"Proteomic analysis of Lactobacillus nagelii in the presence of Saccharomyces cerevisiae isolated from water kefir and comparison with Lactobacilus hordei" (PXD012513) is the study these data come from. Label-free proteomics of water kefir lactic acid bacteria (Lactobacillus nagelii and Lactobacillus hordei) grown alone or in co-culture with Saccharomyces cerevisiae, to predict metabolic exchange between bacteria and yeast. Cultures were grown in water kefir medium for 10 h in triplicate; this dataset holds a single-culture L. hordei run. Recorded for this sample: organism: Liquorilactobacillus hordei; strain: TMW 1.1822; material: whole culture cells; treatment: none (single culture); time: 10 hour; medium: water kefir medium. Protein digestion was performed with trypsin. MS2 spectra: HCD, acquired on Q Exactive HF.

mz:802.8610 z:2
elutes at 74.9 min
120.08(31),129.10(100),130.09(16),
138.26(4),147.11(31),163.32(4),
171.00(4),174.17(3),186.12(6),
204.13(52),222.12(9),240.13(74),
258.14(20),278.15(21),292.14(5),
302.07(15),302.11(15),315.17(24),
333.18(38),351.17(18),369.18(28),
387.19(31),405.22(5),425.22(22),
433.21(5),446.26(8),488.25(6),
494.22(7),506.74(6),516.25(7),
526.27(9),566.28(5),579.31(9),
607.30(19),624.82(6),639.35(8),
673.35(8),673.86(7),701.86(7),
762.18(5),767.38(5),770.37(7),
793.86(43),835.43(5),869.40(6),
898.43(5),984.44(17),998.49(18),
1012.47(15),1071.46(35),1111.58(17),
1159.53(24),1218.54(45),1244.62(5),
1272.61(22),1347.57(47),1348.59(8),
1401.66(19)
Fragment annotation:
129.10 → y1-H2O
240.13 → b2-H2O
1347.57 → y11
1218.54 → y10
793.86 → p-H2O++
1071.46 → y9
147.11 → y1
120.08 → imm(F)
387.19 → b3
369.18 → b3-H2O
425.22 → y3
278.15 → y2
258.14 → b2
984.44 → y8
130.09 → y1-NH3
526.27 → y4
639.35 → y5
516.25 → b4-H2O
869.40 → y7
Interpretation: EKEFSDDDLTFMK
Probability correct: 99%
Formula: C70H105N15O26S
Error: -0.1 ppm
Share of listed intensity explained: 57%
Backbone bonds with an ion: 10 of 12
Species: Liquorilactobacillus hordei
Stretches of unproven order: E1-K2
Likely co-fragmented peptide: AMGPHLYQNFIEGK (2+, m/z 802.90): y2 204.13, y3 333.18, y4 446.26, b5 494.22, b6 607.30, y7 835.43, b8 898.43, y8 998.49, b9 1012.47, y9 1111.58, b10 1159.53, b12 1401.66